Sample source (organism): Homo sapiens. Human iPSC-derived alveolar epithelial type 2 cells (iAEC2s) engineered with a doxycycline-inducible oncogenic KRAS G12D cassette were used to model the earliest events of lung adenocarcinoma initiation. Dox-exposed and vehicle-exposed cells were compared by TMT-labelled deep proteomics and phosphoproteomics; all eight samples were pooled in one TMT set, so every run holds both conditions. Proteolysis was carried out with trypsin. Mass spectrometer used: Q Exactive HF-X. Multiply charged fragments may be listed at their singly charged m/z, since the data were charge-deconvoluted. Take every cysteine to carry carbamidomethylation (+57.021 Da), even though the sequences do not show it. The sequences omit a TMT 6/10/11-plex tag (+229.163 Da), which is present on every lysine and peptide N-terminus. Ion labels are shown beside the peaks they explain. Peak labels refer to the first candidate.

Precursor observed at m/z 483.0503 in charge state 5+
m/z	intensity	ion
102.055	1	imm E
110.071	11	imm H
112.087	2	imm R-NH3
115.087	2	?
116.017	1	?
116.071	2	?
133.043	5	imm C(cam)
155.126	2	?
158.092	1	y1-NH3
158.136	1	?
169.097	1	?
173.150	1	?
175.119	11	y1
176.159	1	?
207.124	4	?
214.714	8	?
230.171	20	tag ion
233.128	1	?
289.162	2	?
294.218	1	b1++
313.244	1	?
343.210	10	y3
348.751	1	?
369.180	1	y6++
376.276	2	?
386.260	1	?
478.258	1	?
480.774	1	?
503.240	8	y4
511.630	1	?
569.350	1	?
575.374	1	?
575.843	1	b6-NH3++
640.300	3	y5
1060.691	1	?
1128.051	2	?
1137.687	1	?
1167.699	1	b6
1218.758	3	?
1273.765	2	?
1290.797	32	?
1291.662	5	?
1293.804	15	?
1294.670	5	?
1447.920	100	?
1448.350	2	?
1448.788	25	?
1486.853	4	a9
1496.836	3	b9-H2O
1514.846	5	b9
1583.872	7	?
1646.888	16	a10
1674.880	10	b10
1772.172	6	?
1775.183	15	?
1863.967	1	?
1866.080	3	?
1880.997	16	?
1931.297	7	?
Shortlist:
  KHTGERPYSCPHCPAR: 0.99
Theoretical neutral mass: 2410.2152 Da | Precursor mass error: -0.0 ppm | Intensity explained: 29% | Protein: Zinc finger and BTB domain-containing protein 7B (ZBTB7B, O15156) | Location: 395-410 | Protein's organism: Homo sapiens | Order taken from the database: H2-R6, P7-S9, P14-A15